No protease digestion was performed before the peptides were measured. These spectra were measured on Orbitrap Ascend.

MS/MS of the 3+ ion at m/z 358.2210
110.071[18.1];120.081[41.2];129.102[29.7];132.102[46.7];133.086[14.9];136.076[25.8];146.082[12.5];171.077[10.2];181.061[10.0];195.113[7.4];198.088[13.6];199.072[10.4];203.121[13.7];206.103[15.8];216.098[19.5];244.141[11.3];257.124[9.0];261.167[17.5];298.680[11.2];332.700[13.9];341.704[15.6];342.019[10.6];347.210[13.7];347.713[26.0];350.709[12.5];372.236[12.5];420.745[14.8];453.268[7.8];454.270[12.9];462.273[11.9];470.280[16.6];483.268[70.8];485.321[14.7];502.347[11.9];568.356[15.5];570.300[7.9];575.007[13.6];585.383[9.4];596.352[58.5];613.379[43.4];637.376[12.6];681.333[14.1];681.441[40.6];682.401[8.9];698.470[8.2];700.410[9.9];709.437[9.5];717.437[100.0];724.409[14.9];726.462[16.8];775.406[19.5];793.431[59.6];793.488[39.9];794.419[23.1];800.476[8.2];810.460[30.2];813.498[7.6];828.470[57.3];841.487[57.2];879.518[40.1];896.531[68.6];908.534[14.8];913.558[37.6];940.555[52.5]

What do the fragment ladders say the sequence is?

In neutral form, the 3+ precursor at m/z 358.2210 has a mass of 1071.641 Da.

b fragments, read from the N-terminus, starting with one proton (1.007):
b2 244.141: +243.134 = a gap consistent with D + K, or R + S
b3 372.236: +128.095 = K
b4 485.321: +113.085 = L/I
b5 613.379: +128.058 = Q
b6 700.410: +87.031 = S
b7 828.470: +128.060 = Q
Subtracting water and the last b ion from MH+: 226.17 = perhaps L/I + L/I

That gives [243.134 Da]KLQSQ[226.17 Da]; these steps do not settle the rest. Any L could be I.

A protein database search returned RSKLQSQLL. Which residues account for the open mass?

The gap of 243.134 is RS, calculated 243.133.
The gap of 226.17 is LL, calculated 226.168.
Peptide mass: 1071.640 Da (calculated).

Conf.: 0.99
Assignments: {"y1": 132.102, "b2": 244.141, "b3": 372.236, "b4": 485.321, "b5": 613.379, "b6": 700.410, "b6^2": 350.709, "b7": 828.470, "b5-NH3": 596.352, "b5-NH3^2": 298.680, "b6-H2O": 682.401, "b6-H2O^2": 341.704, "b7-H2O": 810.460, "b8-H2O^2": 462.273, "a5": 585.383, "a7": 800.476}